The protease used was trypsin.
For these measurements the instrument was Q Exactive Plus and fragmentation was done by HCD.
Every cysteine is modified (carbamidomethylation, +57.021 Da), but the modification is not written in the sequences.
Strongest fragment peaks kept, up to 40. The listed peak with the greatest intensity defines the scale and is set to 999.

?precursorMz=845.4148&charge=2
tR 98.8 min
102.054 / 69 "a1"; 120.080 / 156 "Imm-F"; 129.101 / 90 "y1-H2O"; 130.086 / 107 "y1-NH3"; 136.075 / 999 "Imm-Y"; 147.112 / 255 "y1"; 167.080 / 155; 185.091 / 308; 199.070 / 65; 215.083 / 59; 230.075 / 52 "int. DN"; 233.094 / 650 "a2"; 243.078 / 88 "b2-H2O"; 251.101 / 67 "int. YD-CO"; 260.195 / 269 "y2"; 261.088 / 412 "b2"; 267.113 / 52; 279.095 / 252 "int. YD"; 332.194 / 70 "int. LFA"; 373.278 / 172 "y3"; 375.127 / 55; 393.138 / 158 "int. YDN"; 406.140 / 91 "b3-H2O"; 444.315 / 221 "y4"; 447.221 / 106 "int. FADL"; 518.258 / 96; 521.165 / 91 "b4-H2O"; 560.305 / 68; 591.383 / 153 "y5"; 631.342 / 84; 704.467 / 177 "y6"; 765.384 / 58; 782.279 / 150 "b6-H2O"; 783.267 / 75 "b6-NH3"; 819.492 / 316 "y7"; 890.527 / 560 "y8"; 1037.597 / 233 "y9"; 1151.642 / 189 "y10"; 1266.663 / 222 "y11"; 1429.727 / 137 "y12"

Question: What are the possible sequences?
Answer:
1. EMYDNFADLFAIIK | 99%

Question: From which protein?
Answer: Vacuolar protein sorting-associated protein 28 homolog (AXG93_4804s1130, A0A176VM22), residues 71 to 84.

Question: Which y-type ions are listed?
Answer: y1, y2, y3, y4, y5, y6, y7, y8, y9, y10, y11 and y12.

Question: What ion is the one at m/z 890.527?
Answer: The signal at m/z 890.527 corresponds to y8, namely the last 8 residues (ADLFAIIK), charge 1+.